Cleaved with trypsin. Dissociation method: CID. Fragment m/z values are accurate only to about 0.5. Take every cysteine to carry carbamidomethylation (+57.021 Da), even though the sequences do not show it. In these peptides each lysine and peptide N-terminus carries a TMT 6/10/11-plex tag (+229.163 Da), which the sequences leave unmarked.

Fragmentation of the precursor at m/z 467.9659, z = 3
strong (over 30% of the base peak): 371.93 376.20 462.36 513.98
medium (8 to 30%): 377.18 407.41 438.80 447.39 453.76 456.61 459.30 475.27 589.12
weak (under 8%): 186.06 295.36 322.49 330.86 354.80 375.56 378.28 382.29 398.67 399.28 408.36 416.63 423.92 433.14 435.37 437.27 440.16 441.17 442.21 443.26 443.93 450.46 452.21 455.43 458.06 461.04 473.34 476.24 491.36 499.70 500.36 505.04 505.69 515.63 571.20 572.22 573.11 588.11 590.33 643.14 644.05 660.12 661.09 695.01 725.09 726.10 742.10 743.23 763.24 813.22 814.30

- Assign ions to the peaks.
  371.93 is b5++; 376.20 is y1; 377.18 is y1 M+1; 407.41 is b6++; 441.17 is b2-H2O; 456.61 is b7++; 459.30 is b2; 513.98 is b8++; 589.12 is y3

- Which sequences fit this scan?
    TQLAVAVNK - 99%

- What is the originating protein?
  HBS1-like protein (Hbs1l, Q69ZS7), residues 397 to 405.

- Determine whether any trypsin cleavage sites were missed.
  None present.

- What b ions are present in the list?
  b2, b5, b6, b7 and b8.